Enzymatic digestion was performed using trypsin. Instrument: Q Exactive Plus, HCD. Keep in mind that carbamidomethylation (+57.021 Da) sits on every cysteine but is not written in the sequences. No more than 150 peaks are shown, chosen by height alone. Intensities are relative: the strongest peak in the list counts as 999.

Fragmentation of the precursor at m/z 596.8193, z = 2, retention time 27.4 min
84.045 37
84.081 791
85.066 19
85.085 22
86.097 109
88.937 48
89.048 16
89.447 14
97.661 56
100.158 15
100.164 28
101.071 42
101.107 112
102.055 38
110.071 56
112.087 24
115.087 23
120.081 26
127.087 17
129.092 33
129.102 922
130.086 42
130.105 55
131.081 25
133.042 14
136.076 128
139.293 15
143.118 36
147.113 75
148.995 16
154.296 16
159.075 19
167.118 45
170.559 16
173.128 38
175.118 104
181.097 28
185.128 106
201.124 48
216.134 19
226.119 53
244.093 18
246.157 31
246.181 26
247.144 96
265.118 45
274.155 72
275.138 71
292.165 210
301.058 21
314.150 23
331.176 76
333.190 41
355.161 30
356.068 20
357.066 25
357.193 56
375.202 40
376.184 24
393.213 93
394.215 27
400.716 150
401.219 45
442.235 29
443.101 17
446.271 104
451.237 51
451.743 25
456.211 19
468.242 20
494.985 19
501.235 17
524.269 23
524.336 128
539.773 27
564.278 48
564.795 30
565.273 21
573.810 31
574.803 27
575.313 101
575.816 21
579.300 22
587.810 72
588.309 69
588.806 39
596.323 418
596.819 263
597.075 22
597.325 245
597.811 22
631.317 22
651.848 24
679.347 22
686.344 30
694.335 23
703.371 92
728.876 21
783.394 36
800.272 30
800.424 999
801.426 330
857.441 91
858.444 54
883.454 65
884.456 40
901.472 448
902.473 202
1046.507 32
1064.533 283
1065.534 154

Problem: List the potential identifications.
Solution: {"KYTPQEISAR": "99%"}

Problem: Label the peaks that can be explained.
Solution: 84.045 -> imm(E-18); 84.081 -> imm(K-17); 85.085 -> imm(K-17) isotope; 86.097 -> imm(L/I); 101.071 -> imm(Q); 101.107 -> a1; 102.055 -> imm(E); 112.087 -> imm(R-17); 131.081 -> SA-28 internal; 136.076 -> imm(Y); 159.075 -> SA internal; 173.128 -> IS-28 internal; 175.118 -> y1; 201.124 -> IS internal; 226.119 -> PQ internal; 246.157 -> y2; 265.118 -> YT internal; 274.155 -> b2-18; 275.138 -> b2-17; 292.165 -> b2; 333.190 -> y3; 355.161 -> PQE internal; 375.202 -> b3-18; 376.184 -> b3-17; 393.213 -> b3; 394.215 -> b3 isotope; 400.716 -> y7^2; 401.219 -> y7^2 isotope; 442.235 -> y8-18^2; 446.271 -> y4; 451.237 -> y8^2; 451.743 -> y8^2 isotope; 456.211 -> TPQE internal; 468.242 -> PQEI internal; 575.313 -> y5; 587.810 -> p-18^2; 588.309 -> p-18^2 isotope; 588.806 -> p-18^2 2nd isotope; 596.819 -> p^2; 597.325 -> p^2 isotope; 686.344 -> y6-17; 703.371 -> y6; 783.394 -> y7-17; 800.424 -> y7; 801.426 -> y7 isotope; 883.454 -> y8-18; 884.456 -> y8-18 isotope; 901.472 -> y8; 902.473 -> y8 isotope; 1064.533 -> y9; 1065.534 -> y9 isotope